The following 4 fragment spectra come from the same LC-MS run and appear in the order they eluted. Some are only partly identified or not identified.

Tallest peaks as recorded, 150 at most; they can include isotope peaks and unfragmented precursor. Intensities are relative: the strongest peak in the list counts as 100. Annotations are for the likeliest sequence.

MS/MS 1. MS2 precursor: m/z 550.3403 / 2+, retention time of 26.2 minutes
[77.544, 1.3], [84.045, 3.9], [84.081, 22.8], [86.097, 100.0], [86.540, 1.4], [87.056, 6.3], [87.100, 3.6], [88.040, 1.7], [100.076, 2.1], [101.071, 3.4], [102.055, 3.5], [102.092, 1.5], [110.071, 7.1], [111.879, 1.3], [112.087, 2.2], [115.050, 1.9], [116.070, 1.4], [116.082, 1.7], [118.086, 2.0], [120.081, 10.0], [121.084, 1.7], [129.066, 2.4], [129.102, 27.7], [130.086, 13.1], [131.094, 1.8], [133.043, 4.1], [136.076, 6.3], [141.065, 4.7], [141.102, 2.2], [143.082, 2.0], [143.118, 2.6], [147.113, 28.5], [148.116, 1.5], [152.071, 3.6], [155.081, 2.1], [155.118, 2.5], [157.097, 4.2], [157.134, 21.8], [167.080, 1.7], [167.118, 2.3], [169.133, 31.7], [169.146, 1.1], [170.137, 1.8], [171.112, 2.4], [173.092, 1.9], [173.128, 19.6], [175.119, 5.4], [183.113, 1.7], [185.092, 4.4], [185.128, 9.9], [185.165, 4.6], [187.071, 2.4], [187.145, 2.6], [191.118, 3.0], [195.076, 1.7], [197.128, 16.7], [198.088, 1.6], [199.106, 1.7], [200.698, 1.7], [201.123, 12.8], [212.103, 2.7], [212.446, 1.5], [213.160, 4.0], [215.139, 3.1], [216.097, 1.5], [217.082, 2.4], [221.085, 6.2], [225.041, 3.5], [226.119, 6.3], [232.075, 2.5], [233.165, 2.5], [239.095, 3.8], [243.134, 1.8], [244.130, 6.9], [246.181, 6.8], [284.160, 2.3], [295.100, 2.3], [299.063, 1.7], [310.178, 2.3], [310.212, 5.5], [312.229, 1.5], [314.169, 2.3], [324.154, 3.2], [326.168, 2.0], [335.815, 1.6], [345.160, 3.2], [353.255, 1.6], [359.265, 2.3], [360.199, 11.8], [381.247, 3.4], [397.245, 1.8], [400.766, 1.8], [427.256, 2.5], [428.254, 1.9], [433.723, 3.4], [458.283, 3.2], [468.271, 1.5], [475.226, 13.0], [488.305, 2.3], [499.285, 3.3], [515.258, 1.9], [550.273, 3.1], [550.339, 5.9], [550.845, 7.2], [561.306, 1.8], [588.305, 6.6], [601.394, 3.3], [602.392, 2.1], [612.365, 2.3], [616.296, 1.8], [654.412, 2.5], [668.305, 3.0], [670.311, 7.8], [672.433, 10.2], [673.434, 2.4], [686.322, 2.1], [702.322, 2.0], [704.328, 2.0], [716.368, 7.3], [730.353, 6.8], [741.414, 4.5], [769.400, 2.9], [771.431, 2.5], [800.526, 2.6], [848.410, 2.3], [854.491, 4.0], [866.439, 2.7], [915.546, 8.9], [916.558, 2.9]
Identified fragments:
147.113	y1
246.181	y2
359.265	y3
488.305	y4
601.394	y5
499.285	b4
612.365	b5
741.414	b6
854.491	b7
129.102	y1-H2O
130.086	y1-NH3
101.071	a1
550.339	p++
84.045	imm. E-H2O
84.081	imm. K-NH3
86.097	imm. L/I
102.055	imm. E
87.100	imm. L/I 13C
148.116	y1 13C
550.845	p++ 13C
602.392	y5 13C
Likeliest peptide: QKEIIEIVK (low, 45%)

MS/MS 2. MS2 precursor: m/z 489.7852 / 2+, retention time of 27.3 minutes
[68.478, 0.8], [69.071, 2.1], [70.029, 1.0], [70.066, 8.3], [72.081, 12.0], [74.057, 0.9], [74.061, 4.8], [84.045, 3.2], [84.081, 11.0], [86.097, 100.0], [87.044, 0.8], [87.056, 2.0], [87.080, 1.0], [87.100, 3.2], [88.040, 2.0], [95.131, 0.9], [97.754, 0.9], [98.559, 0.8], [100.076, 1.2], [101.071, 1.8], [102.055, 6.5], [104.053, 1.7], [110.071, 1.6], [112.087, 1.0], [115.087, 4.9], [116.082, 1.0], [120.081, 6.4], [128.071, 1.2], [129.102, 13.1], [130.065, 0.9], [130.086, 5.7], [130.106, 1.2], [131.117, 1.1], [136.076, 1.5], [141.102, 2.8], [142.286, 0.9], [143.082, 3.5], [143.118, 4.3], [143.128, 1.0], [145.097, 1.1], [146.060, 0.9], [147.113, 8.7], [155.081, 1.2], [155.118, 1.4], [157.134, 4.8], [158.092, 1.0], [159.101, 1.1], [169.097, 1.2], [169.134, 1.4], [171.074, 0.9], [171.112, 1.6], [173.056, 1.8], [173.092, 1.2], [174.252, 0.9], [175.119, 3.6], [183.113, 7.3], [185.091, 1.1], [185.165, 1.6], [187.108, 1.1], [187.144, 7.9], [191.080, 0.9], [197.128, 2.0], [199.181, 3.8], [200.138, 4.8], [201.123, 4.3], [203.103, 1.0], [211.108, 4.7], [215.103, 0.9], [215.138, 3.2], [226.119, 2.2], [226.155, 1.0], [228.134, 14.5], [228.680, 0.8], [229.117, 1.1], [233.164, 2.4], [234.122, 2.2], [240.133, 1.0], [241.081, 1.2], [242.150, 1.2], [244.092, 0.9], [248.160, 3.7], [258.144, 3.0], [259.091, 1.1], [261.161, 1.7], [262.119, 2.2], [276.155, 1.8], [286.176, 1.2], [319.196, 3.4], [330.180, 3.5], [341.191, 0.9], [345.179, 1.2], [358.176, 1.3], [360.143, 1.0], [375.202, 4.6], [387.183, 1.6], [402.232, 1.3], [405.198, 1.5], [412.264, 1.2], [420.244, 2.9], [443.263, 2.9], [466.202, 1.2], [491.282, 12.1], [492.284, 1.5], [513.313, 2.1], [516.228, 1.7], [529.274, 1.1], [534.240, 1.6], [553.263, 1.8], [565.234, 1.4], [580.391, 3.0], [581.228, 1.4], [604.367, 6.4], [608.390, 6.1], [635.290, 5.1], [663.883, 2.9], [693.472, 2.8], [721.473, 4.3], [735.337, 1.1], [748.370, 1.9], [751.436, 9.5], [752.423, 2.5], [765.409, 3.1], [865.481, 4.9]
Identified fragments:
147.113	y1
248.160	y2
319.196	y3
420.244	y4
604.367	y6
751.436	y7
865.481	y8
228.134	b2
375.202	b3
129.102	y1-H2O
130.086	y1-NH3
402.232	y4-H2O
211.108	b2-NH3
358.176	b3-NH3
200.138	a2
145.097	internal AT-CO
155.081	internal AT-H2O
173.092	internal AT
233.164	internal FI-CO
234.122	internal NF-CO
261.161	internal FI
262.119	internal NF
286.176	internal IAT
345.179	internal ATAT
74.061	imm. T
84.081	imm. K-NH3
86.097	imm. L/I
87.056	imm. N
120.081	imm. F
130.106	y1-H2O 13C
Likeliest peptide: INFIATATK (high, 95%)
Formula: C45H75N11O13 | Monoisotopic mass: 977.5546 Da | Cleavages seen: 7 of 8 | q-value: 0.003

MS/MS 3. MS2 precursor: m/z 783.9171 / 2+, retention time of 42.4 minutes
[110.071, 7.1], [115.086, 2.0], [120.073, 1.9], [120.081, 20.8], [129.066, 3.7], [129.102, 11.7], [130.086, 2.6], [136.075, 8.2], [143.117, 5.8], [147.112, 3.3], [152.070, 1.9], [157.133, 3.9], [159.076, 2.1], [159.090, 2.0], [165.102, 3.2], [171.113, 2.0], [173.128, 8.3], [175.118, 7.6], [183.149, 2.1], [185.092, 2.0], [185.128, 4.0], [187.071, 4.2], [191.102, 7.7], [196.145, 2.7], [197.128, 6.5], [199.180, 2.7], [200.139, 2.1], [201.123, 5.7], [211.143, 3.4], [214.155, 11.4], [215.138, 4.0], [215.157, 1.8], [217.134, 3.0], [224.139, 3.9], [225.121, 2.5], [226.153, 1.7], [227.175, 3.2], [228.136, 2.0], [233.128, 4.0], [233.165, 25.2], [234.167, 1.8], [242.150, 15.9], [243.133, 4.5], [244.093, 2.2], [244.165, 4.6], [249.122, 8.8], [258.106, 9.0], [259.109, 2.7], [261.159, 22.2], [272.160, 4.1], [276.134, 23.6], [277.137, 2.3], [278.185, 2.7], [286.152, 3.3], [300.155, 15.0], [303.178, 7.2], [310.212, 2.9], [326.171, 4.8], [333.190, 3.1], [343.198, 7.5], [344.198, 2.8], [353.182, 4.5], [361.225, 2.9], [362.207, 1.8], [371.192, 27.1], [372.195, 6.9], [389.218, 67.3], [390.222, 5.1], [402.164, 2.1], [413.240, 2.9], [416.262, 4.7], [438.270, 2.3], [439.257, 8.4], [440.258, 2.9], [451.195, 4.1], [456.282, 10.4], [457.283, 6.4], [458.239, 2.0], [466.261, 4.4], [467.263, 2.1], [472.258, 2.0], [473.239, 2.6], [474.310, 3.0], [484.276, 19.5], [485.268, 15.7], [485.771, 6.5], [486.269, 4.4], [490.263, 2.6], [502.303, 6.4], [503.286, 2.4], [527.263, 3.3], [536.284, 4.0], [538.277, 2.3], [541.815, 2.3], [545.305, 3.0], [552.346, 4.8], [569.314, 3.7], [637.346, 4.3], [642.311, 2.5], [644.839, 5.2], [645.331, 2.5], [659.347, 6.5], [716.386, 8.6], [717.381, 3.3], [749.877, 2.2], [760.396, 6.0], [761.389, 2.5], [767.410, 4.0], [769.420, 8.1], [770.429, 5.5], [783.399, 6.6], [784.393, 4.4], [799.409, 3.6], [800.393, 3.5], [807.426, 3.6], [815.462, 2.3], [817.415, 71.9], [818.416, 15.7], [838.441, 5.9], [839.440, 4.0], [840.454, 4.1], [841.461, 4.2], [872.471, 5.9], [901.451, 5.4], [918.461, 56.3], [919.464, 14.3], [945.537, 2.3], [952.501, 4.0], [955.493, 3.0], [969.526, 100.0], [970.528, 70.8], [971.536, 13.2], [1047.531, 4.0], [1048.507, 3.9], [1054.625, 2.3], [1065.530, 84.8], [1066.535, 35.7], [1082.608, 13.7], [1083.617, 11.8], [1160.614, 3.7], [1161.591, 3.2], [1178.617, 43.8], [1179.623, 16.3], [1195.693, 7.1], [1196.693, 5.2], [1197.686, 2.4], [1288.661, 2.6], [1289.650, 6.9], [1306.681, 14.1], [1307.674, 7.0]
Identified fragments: none
Likeliest peptide: unknown
Part of the spectrum fits: IAGELLPGVFHVSAR [z=2] - y1 175.118, b2 185.128, b3 242.150, y3 333.190, b4 371.192, b5 484.276, y5 569.314, y6 716.386, y8 872.471, y9 969.526, y10 1082.608, y11 1195.693

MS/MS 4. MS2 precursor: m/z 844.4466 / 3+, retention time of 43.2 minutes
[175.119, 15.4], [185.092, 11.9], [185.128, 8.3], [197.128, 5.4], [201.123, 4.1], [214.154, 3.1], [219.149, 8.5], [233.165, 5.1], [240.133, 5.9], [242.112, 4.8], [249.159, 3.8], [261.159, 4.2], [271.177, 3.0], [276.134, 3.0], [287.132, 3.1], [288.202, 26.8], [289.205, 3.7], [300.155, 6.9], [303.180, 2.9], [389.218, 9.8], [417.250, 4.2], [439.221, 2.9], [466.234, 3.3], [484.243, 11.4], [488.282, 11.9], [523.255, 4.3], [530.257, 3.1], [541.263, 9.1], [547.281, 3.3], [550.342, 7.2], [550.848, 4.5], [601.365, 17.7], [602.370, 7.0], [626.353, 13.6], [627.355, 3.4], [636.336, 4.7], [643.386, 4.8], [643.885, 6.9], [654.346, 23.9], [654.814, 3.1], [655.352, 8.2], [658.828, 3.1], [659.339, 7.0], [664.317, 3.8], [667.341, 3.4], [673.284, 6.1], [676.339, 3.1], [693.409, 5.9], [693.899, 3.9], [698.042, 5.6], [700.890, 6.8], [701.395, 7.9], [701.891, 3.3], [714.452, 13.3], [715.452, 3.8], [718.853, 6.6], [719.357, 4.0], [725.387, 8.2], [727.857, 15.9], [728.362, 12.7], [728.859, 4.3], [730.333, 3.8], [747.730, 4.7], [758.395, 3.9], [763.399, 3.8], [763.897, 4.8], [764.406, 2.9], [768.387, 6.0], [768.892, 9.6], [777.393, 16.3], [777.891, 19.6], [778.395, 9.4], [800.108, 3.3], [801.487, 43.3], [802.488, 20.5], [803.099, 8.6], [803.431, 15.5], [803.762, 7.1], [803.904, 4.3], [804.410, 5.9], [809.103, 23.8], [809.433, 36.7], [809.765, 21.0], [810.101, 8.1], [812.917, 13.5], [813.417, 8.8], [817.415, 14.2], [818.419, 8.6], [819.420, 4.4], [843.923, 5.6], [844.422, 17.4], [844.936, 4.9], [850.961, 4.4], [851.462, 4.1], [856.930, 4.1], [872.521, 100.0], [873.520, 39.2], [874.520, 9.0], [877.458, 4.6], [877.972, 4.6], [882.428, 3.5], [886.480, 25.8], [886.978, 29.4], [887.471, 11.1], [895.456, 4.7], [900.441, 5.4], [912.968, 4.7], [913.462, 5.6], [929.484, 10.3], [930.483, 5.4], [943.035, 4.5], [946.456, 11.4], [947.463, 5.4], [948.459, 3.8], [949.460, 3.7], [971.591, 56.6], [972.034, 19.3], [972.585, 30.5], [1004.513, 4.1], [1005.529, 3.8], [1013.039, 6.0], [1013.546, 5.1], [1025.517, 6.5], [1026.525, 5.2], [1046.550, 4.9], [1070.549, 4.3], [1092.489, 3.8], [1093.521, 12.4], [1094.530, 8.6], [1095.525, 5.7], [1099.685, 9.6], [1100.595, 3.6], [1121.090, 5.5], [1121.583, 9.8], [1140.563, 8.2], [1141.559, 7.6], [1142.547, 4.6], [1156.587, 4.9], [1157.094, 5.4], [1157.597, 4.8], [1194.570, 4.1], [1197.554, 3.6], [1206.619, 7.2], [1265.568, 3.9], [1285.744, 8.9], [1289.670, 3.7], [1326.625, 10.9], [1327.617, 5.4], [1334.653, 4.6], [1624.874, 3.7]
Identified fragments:
175.119	y1
288.202	y2
417.250	y3
488.282	y4
601.365	y5
714.452	y6
801.487	y7
872.521	y8
971.591	y9
1099.685	y10
550.342	y10++
1285.744	y12
643.386	y12++
700.890	y13++
758.395	y14++
185.128	b2
300.155	b3
271.177	y2-NH3
484.243	b5-CH4SO
541.263	b6-CH4SO
654.346	b7-CH4SO
725.387	b8-CH4SO
289.205	y2 13C
550.848	y10++ 13C
602.370	y5 13C
643.885	y12++ 13C
655.352	b7-CH4SO 13C
701.395	y13++ 13C
701.891	y13++ 13C2
715.452	y6 13C
802.488	y7 13C
873.520	y8 13C
874.520	y8 13C2
Likeliest peptide: IADTM[+15.9949]GLAGK[+42.0106]DDGEKVASLIAELR (moderate, 70%); or [+42.0106]-IADTM[+15.9949]GLAGKDDGEKVASLIAELR (very low, 20%)
The peaks do not settle the modification site.

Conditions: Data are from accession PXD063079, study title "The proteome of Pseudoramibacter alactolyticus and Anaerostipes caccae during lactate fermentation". The study's record names Anaerostipes caccae and Pseudoramibacter alactolyticus. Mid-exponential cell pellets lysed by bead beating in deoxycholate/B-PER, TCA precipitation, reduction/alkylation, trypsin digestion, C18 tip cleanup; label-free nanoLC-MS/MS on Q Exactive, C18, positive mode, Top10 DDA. Conditions of this sample: material: cells; time: mid-exponential phase. Enzyme: trypsin. Which instrument and fragmentation? Q Exactive and HCD.